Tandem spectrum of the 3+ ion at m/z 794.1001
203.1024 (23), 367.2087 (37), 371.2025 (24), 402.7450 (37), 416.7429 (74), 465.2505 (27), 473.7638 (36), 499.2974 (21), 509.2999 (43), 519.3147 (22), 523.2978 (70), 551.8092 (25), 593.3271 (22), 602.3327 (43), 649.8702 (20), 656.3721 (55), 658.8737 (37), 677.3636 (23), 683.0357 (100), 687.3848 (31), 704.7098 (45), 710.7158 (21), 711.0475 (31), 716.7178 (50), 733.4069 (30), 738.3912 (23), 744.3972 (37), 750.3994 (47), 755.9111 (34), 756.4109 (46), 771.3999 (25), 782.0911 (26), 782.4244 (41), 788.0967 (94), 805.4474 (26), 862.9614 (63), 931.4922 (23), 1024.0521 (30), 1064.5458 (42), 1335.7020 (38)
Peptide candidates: {"VRDKPHVNVGTIGHVDHGKTTL": "confident, 99%"}
Mods: none
Molecular formula: C103H170N34O31
Share of listed intensity explained: 66%
Bond coverage: 15 of 21
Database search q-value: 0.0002
Protein: Elongation factor Tu, mitochondrial (TUFM, P49411)
Protein's organism: Homo sapiens
Measured neutral mass: 2379.278 Da
Residues the ladder does not order: V1-D3, P5-H6, G18-K19, T20-L22
Peak annotations: 203.1024 -> internal TT; 367.2087 -> b6^2+; 371.2025 -> b3; 416.7429 -> b7^2+; 465.2505 -> b8-NH3^2+; 473.7638 -> b8^2+; 499.2974 -> b4; 519.3147 -> y5; 523.2978 -> b9^2+; 551.8092 -> b10^2+; 593.3271 -> b11-H2O^2+; 602.3327 -> b11^2+; 649.8702 -> b12-H2O^2+; 656.3721 -> y6; 658.8737 -> b12^2+; 687.3848 -> b13^2+; 733.4069 -> b6; 755.9111 -> b14^2+; 756.4109 -> b14^2+ isotope; 771.3999 -> y7; 788.0967 -> p-H2O^3+; 805.4474 -> b15^2+; 862.9614 -> b16^2+; 931.4922 -> b17^2+; 1024.0521 -> b19^2+; 1064.5458 -> y10; 1335.7020 -> y13

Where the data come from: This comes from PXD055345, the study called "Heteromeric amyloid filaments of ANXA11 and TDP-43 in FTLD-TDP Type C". Sampled organism(s): Homo sapiens. Sample details: material: prefrontal cortex, sarkosyl-insoluble filament extract; clinical group: FTLD-TDP type C; extract: sarkosyl-insoluble, chymotrypsin digest; fraction: 4. The peptides come from proteins digested with chymotrypsin. These are HCD spectra acquired on Q Exactive Plus.